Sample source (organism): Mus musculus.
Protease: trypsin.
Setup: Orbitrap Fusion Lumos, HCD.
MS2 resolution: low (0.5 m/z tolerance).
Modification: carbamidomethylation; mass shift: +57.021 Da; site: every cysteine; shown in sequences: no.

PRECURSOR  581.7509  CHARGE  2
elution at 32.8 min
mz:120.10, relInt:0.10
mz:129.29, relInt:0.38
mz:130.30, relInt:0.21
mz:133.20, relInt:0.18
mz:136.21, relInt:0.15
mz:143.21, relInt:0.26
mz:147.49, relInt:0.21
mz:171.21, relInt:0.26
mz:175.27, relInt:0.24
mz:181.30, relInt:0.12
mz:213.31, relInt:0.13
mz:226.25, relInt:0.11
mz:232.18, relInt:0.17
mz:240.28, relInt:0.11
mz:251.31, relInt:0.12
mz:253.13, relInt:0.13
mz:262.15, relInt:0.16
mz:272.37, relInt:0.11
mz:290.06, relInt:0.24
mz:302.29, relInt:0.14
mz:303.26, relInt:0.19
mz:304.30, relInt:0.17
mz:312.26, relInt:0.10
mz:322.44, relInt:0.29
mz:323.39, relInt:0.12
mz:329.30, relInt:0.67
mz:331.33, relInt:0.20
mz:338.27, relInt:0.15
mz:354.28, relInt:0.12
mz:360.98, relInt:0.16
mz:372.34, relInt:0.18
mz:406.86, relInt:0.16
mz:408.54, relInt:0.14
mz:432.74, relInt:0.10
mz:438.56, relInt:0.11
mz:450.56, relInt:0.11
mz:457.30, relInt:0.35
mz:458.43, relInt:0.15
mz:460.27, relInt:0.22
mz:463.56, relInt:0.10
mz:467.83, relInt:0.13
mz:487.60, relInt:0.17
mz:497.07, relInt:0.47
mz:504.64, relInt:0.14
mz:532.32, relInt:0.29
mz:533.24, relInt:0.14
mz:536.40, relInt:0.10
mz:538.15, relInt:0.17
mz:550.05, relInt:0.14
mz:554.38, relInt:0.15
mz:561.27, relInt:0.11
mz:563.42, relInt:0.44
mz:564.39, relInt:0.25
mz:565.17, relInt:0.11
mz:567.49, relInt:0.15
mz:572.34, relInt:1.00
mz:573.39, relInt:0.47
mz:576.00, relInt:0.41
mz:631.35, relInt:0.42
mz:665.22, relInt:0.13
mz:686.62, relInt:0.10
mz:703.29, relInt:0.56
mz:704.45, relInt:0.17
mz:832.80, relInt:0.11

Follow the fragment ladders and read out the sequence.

From precursor m/z 581.7509 and charge 2+, the neutral mass comes to 1161.487 Da.

y series | from C-terminus | start H2O + H+ (19.018):
y1 175.27: +156.25 = R
y2 232.18: +56.91 = G
y3 329.30: +97.12 = P
y4 457.30: +128.00 = K/Q
y5 572.34: +115.04 = D
y6 703.29: +130.95 = M
From the final y ion to the whole peptide (MH+): 459.20 = residues left unassigned

Starting from a proton (1.007), the b series reads from the N-terminus:
b2 171.21: +170.20 = a gap that fits A + V, or G + L/I (order open)
b3 331.33: +160.12 = C(+57.02)
b4 460.27: +128.94 = E

Partial sequence: [170.20 Da]CEMD(K/Q)PGR.

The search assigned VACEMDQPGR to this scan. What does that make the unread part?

VA weighs 170.106, for the gap of 170.20.
The peptide's calculated mass is 1161.491 Da.

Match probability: 99%
Ions assigned:
143.21: a2+
171.21: b2+
175.27: y1+
232.18: y2+
303.26: a3+
312.26: y3-NH3+
329.30: y3+
331.33: b3+
457.30: y4+
458.43: y4+ 13C
460.27: b4+
497.07: y8++
532.32: y9++
554.38: y5-H2O+
572.34: y5+
703.29: y6+
704.45: y6+ 13C